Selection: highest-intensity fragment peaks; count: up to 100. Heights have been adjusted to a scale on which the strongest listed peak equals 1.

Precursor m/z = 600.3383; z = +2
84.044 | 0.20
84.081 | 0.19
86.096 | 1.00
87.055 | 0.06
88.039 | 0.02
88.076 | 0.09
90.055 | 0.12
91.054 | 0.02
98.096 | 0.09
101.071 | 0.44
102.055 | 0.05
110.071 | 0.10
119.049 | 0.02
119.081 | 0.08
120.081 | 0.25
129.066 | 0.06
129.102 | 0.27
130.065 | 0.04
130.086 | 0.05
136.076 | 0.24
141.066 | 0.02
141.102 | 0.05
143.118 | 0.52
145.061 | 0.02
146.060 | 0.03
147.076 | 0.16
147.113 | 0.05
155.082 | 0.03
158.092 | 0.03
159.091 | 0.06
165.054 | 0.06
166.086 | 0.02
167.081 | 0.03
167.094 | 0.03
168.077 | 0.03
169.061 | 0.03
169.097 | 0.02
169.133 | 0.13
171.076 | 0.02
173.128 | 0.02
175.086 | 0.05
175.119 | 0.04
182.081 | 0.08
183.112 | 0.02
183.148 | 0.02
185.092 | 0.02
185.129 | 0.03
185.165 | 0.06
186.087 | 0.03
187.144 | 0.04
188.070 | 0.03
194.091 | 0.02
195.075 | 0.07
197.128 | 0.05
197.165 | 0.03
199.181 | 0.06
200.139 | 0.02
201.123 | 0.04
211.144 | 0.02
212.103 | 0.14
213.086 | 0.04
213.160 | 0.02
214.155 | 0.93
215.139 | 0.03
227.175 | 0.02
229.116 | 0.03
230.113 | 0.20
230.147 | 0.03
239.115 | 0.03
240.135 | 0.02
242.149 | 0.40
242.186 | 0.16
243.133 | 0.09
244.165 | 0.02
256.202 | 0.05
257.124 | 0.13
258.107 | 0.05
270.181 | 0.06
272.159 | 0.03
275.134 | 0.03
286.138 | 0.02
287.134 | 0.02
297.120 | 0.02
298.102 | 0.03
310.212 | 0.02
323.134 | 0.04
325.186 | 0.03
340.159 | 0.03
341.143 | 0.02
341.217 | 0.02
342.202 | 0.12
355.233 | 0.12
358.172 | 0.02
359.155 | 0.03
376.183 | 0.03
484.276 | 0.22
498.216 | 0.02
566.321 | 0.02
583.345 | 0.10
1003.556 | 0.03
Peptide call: (+57.02)-AILEVLQTQGA
Certainty: 0.90
Molecular formula: C52H90N14O18; Mass error: +5.2 ppm; Share of listed intensity explained: 56%; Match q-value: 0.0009; Stretches of unproven order: L6-Q7
Labelled peaks: 84.044: imm. E-H2O; 86.096: imm. L/I; 90.055: y(1); 101.071: a(1); 102.055: imm. E; 129.066: b(1); 147.076: y(2); 158.092: int(QG-CO); 185.165: int(VL-CO); 186.087: int(QG); 199.181: int(IL-CO); 201.123: int(EV-CO); 212.103: int(QT-H2O); 213.160: int(VL); 214.155: a(2); 215.139: int(LE-CO); 227.175: int(IL); 229.116: int(EV); 230.113: int(QT); 242.149: b(2); 243.133: int(LE); 257.124: y(3)-H2O; 258.107: y(3)-NH3; 275.134: y(3); 287.134: int(TQG); 341.217: int(VLQ); 342.202: int(LEV); 355.233: b(3); 358.172: y(4)-H2O; 359.155: y(4)-NH3; 376.183: y(4); 484.276: b(4); 583.345: b(5)

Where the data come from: Recorded for this sample: genotype: wild type. The peptides result from digestion with trypsin. Fragmentation method: HCD.